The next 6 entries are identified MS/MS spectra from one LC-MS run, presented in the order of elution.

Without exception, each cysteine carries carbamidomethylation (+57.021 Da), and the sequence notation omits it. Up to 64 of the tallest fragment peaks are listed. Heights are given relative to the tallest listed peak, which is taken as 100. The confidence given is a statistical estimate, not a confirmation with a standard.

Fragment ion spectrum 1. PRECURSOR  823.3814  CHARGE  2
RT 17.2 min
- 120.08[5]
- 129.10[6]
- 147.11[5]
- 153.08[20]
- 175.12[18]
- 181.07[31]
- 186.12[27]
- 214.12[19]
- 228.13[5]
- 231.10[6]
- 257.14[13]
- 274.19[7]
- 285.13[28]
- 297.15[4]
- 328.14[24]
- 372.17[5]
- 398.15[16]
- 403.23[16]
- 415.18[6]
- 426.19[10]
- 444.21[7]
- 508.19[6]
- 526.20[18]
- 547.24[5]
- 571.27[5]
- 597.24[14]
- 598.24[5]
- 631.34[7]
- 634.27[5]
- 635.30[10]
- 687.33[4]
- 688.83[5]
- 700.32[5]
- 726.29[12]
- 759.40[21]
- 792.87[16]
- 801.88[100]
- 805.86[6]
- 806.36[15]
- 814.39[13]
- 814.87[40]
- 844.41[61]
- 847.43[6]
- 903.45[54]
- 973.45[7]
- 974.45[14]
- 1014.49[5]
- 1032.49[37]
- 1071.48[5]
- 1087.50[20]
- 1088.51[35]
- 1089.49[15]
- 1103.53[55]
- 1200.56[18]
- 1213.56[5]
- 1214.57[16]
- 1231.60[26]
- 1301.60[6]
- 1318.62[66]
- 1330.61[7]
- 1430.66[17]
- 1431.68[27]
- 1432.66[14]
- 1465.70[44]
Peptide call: [Carbamyl]-HFSQAEGSQLDEVR
Probability: 99%
Alternative assignments: none in contention
Chemical formula: C68H104N22O26 | From protein: E3 ubiquitin-protein transferase MAEA (MAEA, Q7L5Y9) | Organism: Homo sapiens
Annotated peaks:
120.08: Imm-F
153.08: a1
175.12: y1
181.07: b1
274.19: y2
328.14: b2
403.23: y3
415.18: b3
444.21: internal SQLD
526.20: b4-17
597.24: b5-17
631.34: y5
726.29: b6-17
759.40: y6
814.87: prec-17^2
903.45: y8
1014.49: y9-18
1032.49: y9
1103.53: y10
1214.57: y11-17
1231.60: y11
1301.60: y12-17
1318.62: y12
1465.70: y13

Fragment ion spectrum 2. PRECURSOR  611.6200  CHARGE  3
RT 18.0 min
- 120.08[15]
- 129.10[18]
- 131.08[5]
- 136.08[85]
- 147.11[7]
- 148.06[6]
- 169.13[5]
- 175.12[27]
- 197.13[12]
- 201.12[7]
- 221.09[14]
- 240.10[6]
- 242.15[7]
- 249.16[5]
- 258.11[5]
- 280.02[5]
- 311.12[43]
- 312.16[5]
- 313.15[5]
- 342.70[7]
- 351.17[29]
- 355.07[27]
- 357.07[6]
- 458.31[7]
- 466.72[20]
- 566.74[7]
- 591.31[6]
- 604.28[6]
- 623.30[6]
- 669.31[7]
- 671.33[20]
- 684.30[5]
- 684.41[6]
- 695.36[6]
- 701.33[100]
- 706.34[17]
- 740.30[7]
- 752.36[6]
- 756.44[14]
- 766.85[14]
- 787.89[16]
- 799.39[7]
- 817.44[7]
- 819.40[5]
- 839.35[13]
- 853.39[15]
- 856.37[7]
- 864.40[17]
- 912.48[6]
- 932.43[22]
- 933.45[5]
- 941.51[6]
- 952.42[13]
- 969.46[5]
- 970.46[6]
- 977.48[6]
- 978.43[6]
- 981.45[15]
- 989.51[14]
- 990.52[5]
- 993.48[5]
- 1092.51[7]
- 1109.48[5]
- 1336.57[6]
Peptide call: [Carbamyl]-KEPVDEDLYPEHYR
Probability: 99%
Alternative assignments: none in contention
Chemical formula: C81H117N21O28 | From protein: DNA (cytosine-5)-methyltransferase 1 (DNMT1, P26358) | Organism: Homo sapiens
Annotated peaks:
136.08: Imm-Y
169.13: internal PV-28
175.12: y1
197.13: internal PV
312.16: internal PVD
351.17: y5^2
604.28: y4
669.31: internal PVDEDL
684.30: y5-17
701.33: y5
766.85: y12^2
839.35: b7-17
856.37: b7
864.40: y6
952.42: b8-17
969.46: b8
970.46: b8 13C
977.48: y7
1092.51: y8
1336.57: y10

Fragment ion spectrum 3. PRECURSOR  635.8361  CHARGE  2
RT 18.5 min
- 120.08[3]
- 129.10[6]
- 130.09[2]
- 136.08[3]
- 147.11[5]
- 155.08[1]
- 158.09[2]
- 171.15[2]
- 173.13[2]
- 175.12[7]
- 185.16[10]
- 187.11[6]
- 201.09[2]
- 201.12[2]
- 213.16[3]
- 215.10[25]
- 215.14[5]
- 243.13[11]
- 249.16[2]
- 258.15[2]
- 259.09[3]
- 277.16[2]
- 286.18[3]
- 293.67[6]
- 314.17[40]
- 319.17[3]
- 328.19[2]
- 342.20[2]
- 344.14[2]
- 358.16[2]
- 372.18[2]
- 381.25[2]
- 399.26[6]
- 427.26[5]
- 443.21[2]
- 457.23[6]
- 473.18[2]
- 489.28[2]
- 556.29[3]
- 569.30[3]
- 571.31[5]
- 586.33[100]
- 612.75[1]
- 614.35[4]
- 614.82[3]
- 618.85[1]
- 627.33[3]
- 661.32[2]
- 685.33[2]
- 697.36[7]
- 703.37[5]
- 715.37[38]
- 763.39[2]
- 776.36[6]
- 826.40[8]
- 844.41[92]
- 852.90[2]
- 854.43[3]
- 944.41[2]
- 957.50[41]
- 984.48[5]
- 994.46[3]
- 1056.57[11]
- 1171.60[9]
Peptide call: VDVIQ[Deamidated]EPGLSGR
Probability: 99%
Alternative assignments: none in contention
Chemical formula: C54H91N15O20 | From protein: Thioredoxin-related transmembrane protein 4 (TMX4, Q9H1E5) | Organism: Homo sapiens
Annotated peaks:
155.08: internal PG
158.09: y1-17
173.13: internal LS-28
175.12: y1
185.16: internal VI-28
187.11: a2
201.12: internal LS
213.16: internal VI
215.10: b2
215.14: internal IQ[Deamidated]-28
243.13: internal IQ[Deamidated]
258.15: internal GLS
259.09: internal Q[Deamidated]E
286.18: a3
293.67: y6^2
314.17: b3
319.17: y3
328.19: internal DVI
342.20: internal VIQ[Deamidated]
372.18: internal IQ[Deamidated]E
399.26: a4
427.26: b4
457.23: internal DVIQ[Deamidated]
489.28: y5
556.29: b5
569.30: y6-17
586.33: y6
627.33: prec-17^2
685.33: b6
697.36: y7-18
715.37: y7
826.40: y8-18
844.41: y8
957.50: y9
1056.57: y10
1171.60: y11

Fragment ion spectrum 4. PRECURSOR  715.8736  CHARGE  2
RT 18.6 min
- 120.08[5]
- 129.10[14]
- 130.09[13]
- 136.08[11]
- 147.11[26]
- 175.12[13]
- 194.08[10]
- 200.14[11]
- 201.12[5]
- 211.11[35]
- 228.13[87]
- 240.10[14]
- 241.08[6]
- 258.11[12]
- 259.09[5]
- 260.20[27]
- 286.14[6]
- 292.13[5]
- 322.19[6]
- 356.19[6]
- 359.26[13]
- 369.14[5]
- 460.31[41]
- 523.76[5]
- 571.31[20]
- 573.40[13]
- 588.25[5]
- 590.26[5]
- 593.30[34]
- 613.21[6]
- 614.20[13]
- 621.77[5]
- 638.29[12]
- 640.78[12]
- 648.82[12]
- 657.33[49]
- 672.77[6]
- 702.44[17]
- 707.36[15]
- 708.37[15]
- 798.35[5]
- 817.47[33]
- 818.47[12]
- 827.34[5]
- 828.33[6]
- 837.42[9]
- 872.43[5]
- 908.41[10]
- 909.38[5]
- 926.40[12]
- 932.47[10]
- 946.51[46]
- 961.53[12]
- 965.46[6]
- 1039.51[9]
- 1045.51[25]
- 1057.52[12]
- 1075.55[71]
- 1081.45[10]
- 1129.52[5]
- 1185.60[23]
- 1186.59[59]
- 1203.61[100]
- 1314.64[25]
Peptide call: VQQQ[Deamidated]EDEITVLK
Probability: 99%
Alternative assignments: none in contention
Chemical formula: C61H103N15O24 | From protein: Echinoderm microtubule-associated protein-like 4 (EML4, Q9HC35) | Organism: Homo sapiens
Annotated peaks:
129.10: y1-18
130.09: y1-17
147.11: y1
200.14: a2
201.12: internal TV
211.11: b2-17
228.13: b2
241.08: internal Q[Deamidated]E-18
258.11: internal QQ[Deamidated]
259.09: internal Q[Deamidated]E
260.20: y2
356.19: b3
359.26: y3
460.31: y4
573.40: y5
593.30: y10-18^2
657.33: y11-18^2
702.44: y6
707.36: prec-17^2
817.47: y7
946.51: y8
1075.55: y9
1185.60: y10-18
1186.59: y10-17
1203.61: y10
1314.64: y11-17

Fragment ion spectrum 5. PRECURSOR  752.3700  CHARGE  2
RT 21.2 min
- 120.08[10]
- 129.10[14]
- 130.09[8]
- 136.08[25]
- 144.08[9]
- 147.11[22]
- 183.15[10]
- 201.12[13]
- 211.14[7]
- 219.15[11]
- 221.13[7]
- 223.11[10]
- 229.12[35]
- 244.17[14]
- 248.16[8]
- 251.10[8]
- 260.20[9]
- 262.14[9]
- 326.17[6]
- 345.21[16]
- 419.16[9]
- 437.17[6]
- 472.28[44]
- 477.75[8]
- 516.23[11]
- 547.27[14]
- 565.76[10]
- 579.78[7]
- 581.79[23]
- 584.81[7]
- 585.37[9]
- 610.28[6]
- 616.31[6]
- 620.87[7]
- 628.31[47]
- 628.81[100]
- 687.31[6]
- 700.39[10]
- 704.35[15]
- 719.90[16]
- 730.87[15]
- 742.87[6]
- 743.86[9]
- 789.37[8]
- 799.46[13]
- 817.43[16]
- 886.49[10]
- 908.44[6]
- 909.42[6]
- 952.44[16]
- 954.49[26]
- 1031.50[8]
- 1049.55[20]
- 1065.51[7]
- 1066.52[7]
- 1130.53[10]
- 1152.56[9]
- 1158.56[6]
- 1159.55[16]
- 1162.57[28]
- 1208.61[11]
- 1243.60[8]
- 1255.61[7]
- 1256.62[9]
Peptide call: [Carbamyl]-YETIHLTEEPTK
Probability: 99%
Alternative assignments: none in contention
Chemical formula: C66H102N16O24 | From protein: Activity-dependent neuroprotector homeobox protein (ADNP, Q9H2P0) | Organism: Homo sapiens
Annotated peaks:
129.10: y1-18
130.09: y1-17
136.08: Imm-Y
147.11: y1
248.16: y2
345.21: y3
419.16: b3-18
437.17: b3
477.75: y8^2
584.81: y10^2
687.31: b5
704.35: y6
743.86: prec-17^2
817.43: y7
954.49: y8
1049.55: y9-18

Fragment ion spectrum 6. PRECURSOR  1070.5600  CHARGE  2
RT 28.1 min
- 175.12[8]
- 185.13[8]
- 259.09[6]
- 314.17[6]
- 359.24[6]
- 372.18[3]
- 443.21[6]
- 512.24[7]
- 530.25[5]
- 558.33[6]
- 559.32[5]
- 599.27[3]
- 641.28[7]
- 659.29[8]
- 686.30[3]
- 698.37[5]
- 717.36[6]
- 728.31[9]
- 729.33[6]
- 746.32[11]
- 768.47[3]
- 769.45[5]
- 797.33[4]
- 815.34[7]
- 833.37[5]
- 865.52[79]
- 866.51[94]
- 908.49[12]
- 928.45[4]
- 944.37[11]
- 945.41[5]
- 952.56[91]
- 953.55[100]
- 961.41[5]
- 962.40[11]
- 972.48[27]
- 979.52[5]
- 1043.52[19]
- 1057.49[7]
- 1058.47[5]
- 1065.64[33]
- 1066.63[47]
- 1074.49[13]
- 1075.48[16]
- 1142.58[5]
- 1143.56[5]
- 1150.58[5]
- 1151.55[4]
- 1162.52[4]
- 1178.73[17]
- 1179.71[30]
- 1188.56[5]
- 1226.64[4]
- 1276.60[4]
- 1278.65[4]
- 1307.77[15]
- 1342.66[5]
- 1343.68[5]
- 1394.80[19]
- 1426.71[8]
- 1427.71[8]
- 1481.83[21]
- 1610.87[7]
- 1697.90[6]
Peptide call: ALEESESSQ[Deamidated]LISPPLAQAIR
Probability: 99%
Alternative assignments: none in contention
Chemical formula: C92H154N24O34 | From protein: Lamina-associated polypeptide 2, isoform alpha (TMPO, P42166) | Organism: Homo sapiens
Annotated peaks:
175.12: y1
185.13: b2
259.09: internal EE
314.17: b3
359.24: y3
372.18: internal LEE
443.21: b4
512.24: b5-18
530.25: b5
558.33: y5
641.28: b6-18
659.29: b6
728.31: b7-18
746.32: b7
768.47: y7
815.34: b8-18
865.52: y8
944.37: b9-18
952.56: y9
962.40: b9
1065.64: y10
1075.48: b10
1178.73: y11
1188.56: b11
1307.77: y12
1394.80: y13
1481.83: y14
1610.87: y15
1697.90: y16

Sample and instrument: Sample source (organism): Homo sapiens. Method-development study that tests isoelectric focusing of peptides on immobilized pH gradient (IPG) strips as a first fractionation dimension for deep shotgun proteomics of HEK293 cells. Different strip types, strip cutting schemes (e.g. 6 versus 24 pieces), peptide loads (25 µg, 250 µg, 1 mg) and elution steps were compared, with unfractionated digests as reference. Experimental condition: run type: fraction series; strain: HEK293; material: cells; fraction: 06. Digested with trypsin. The spectra were recorded with HCD fragmentation.